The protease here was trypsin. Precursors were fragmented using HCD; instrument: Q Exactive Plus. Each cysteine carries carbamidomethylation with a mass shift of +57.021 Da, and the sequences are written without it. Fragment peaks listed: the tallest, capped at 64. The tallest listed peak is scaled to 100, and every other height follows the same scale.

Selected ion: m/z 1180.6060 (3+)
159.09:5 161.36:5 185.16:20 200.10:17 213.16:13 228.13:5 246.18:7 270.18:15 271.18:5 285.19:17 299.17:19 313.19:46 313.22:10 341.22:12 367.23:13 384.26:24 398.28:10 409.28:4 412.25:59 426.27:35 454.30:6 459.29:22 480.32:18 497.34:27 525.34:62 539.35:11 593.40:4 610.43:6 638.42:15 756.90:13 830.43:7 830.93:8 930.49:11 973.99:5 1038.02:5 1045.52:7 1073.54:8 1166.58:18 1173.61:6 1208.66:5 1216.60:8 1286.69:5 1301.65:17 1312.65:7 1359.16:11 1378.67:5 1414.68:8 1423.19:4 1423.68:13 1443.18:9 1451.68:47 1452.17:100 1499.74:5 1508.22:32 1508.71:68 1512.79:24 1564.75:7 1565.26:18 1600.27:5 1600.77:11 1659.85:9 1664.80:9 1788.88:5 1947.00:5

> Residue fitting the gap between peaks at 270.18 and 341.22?
The separation is 71.04, consistent with alanine (A) at residue mass 71.04.

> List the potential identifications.
#1 LVGAAIIGQDGNVWAQSAEFPELKDNEIDNVVK [99%]

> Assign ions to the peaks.
1452.17 [y26 2+ M+1] | 1508.71 [y27 2+ M+1] | 525.34 [b6] | 412.25 [b5] | 1451.68 [y26 2+] | 313.19 [NVV internal] | 1508.22 [y27 2+] | 497.34 [a6] | 384.26 [a5] | 1512.79 [y13] | 459.29 [y4] | 185.16 [a2] | 299.17 [IGQ internal] | 1166.58 [y20 2+] | 200.10 [AQ internal] | 1301.65 [y23 2+] | 270.18 [b3] | 638.42 [b7] | 756.90 [y13 2+] | 213.16 [b2] | 1423.68 [y25 2+ M+1] | 341.22 [b4] | 1359.16 [y24 2+] | 930.49 [y8] | 313.22 [a4] | 1443.18 [y26-NH3 2+] | 1659.85 [y14] | 1414.68 [y25-NH3 2+] | 1073.54 [y19 2+] | 830.93 [y14 2+ M+1] | 1045.52 [y9] | 246.18 [y2] | 830.43 [y14 2+] | 1173.61 [y10] | 610.43 [a7] | 973.99 [y17 2+] | 1038.02 [y18 2+] | 228.13 [VGA internal] | 1208.66 [b13] | 1499.74 [y27-NH3 2+] | 1788.88 [y15] | 159.09 [imm(W)] | 1286.69 [y11] | 1423.19 [y25 2+]

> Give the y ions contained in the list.
y2, y4, y8, y9, y10, y11, y13, y14, y15, y17, y18, y19, y20, y23, y24, y25, y26 and y27.

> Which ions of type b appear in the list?
b2, b3, b4, b5, b6, b7 and b13.

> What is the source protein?
Profilin (AXG93_2139s1040, A0A176WLP3), residues 21 to 53.

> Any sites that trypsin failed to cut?
1 missed: after K24.